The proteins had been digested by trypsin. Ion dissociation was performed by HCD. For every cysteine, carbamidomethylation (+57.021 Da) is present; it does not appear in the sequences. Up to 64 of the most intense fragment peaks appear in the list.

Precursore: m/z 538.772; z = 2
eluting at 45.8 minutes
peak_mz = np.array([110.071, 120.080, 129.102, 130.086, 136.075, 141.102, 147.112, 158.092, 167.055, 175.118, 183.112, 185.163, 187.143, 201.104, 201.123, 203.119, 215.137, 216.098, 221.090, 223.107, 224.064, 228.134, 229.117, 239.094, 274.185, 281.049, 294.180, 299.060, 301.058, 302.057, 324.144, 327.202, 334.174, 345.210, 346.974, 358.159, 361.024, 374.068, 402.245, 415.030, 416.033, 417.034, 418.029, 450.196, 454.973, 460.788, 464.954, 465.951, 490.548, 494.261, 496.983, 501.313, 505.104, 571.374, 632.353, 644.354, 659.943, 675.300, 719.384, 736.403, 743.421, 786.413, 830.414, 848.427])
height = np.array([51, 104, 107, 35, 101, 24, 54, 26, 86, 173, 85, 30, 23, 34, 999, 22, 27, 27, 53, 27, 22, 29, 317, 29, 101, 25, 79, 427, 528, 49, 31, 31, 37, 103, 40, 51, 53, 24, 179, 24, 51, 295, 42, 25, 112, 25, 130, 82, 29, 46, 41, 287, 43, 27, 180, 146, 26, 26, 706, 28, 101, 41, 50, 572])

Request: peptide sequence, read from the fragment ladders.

The precursor's neutral mass is 1075.529 Da, given m/z 538.772 and charge 2+.

Take water plus a proton (19.018) as the start and read the y series from the C-terminus:
y1 175.118: +156.100 = R
y2 274.185: +99.067 = V
y3 402.245: +128.060 = Q
y4 501.313: +99.068 = V
y5 632.353: +131.040 = M
y6 719.384: +87.031 = S
y7 848.427: +129.043 = E
From the last y ion to the intact peptide (MH+): 228.11 = a mass that would fit D + L/I, or E + V, or M + P

For the b series, read from the N-terminus and start from a proton (1.007):
b2 229.117: +228.110 = a mass that would fit D + L/I, or E + V, or M + P
b3 358.159: +129.042 = E
b? 675.300: +317.141 = a stretch of undetermined residues
Final b -> MH+ less water: 383.23 = a stretch of undetermined residues

Putting the steps together: {228.110}ESMVQVR. This is not a full sequence.

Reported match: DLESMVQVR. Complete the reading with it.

228.110 Da is DL, whose residues add up to 228.111.
The peptide's calculated mass is 1075.533 Da.

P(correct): 0.99
Identified fragments:
| m/z | ion |
|---|---|
| 201.123 | a2 |
| 719.384 | y6 |
| 848.427 | y7 |
| 229.117 | b2 |
| 501.313 | y4 |
| 632.353 | y5 |
| 402.245 | y3 |
| 175.118 | y1 |
| 274.185 | y2 |
| 358.159 | b3 |
| 830.414 | y7-H2O |
| 327.202 | internal VQV |
| 228.134 | internal VQ |
| 675.300 | b6 |
| 158.092 | y1-NH3 |